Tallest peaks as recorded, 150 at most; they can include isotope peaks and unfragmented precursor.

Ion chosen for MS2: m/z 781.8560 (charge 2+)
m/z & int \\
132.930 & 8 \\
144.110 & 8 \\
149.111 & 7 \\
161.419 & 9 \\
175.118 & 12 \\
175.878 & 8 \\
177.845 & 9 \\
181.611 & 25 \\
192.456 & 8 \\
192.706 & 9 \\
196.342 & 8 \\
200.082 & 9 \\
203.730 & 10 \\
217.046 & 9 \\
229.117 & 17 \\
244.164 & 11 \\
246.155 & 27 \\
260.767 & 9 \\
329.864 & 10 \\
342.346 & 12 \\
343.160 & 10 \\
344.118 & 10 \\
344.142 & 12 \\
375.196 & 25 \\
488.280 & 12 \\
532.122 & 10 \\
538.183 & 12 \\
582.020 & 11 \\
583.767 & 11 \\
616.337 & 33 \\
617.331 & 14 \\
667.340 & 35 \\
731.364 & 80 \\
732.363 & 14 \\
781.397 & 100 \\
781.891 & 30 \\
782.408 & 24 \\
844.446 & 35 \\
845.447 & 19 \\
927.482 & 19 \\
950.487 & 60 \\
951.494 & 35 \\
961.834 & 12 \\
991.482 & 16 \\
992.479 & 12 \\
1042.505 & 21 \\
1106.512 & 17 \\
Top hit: LDNNDM[+15.9949]IDQLEAR
Posterior probability: 0.99
Modifications: oxidation on M6
Elemental formula: C62H103N19O26S
Matched intensity: 41%
Bond coverage: 11 of 12
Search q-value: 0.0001
Observed mass: 1561.697 Da
Order not fixed by the main ion series: L1-D2
Peak labels: y6 731.364 | y7 844.446 | y5 616.337 | y2 246.155 | y3 375.196 | y9-CH4SO 1042.505 | y7 13C 845.447 | y8-CH4SO 927.482 | y9 1106.512 | b2 229.117 | y8 991.482 | y6 13C 732.363 | y8 13C 992.479 | y4 488.280 | y1 175.118 | b3 343.160 | internal DNN 344.118

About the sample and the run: Proteins were cut into peptides with trypsin. Mass spectrometer: Orbitrap Fusion Lumos. Fragmentation method: HCD.